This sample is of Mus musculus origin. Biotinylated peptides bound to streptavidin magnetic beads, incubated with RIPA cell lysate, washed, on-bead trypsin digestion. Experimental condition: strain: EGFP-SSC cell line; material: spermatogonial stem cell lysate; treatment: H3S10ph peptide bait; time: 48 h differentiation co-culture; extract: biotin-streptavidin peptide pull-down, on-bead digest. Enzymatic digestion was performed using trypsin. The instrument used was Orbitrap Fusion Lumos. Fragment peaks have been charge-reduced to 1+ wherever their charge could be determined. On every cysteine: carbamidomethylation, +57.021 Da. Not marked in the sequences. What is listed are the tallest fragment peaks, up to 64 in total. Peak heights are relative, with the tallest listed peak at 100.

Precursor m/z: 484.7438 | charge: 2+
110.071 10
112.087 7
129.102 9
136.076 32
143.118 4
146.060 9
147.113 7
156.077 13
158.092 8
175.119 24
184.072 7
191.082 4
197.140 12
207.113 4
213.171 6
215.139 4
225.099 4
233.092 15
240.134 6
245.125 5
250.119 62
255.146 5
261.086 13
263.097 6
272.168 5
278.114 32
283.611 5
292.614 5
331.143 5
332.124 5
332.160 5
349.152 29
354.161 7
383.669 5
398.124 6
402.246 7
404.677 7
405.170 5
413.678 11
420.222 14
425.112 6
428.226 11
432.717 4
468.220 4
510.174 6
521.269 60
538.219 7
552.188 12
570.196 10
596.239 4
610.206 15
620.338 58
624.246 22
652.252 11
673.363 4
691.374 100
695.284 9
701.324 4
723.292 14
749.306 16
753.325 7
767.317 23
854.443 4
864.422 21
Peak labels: {"175.12": "y1 +R", "420.22": "y4 +ASS", "521.27": "y5 +T", "620.34": "y6 +V", "691.37": "y7 +A", "854.44": "y8 +Y", "278.11": "b2 +NY", "349.15": "b3 +A", "158.09": "y1-17", "245.13": "y2-17", "332.16": "y3-17", "673.36": "y7-18", "261.09": "b2-17", "331.14": "b3-18", "332.12": "b3-17", "250.12": "a2", "112.09": "R-17 immonium", "136.08": "Y immonium"}
Possible sequences:
1) NYAVTASSR | 0.99
Formula: C40H65N13O15; Calculated mass: 967.4723 Da; Precursor mass error: +0.8 ppm; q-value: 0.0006; Protein match: U3 small nucleolar RNA-associated protein 15 homolog (Utp15, Q8C7V3); Residues: 53-61; Taxon: Mus musculus; Observed mass: 967.473 Da; Peptide ends: one end was not made by the enzyme; Order taken from the database: A6-S8